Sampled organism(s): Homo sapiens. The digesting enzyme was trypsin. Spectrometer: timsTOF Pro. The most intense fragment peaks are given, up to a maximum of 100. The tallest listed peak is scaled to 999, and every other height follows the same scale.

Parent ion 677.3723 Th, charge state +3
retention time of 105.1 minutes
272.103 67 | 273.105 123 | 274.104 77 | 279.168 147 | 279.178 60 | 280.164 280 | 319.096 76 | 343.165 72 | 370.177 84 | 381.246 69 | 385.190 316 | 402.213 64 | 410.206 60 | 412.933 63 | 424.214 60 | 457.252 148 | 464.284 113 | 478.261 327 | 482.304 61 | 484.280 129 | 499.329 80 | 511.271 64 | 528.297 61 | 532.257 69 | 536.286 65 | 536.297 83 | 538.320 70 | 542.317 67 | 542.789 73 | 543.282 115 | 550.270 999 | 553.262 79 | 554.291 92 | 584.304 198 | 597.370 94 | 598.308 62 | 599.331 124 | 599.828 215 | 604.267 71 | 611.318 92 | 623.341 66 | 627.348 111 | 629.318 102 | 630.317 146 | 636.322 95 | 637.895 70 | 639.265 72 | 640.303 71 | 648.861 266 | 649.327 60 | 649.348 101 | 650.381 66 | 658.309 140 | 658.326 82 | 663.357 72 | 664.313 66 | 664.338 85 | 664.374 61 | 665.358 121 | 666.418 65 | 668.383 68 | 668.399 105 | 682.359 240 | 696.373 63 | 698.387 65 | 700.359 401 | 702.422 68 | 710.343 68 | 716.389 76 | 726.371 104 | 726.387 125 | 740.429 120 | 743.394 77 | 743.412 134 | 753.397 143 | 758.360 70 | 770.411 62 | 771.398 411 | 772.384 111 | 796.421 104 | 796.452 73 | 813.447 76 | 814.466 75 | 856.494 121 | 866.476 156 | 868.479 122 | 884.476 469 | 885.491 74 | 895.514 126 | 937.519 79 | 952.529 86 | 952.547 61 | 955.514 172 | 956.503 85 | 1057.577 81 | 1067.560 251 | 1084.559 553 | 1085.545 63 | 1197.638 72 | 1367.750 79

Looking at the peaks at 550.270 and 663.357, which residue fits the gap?
The gap amounts to 113.087; the matching residue is leucine or isoleucine (L/I) at residue mass 113.084.

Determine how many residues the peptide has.
Length: 20 residues.

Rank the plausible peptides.
LGSGSVQAALAELVALPC[Propionamide]LF, 0.99

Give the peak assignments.
y2: 279.168
internal-VALP: 381.246
internal-LPC[Propionamide]: 385.190
y4-18: 532.257
y4: 550.270
b7-18: 611.318
b7: 629.318
y5: 663.357
b8-18: 682.359
b8: 700.359
b9-18: 753.397
b9: 771.398
b10-18: 866.476
b10: 884.476
b11-18: 937.519
b11: 955.514
y9-18: 1057.577
b12: 1084.559
b13: 1197.638
b15: 1367.750

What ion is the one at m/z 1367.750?
m/z 1367.750 = b15; the first 15 residues (LGSGSVQAALAELVA), charge 1+.

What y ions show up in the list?
y2, y4 and y5.

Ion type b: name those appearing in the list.
b7, b8, b9, b10, b11, b12, b13 and b15.

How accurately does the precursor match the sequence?
The theoretical value, m/z 677.3712, yields a relative error of +1.6 ppm.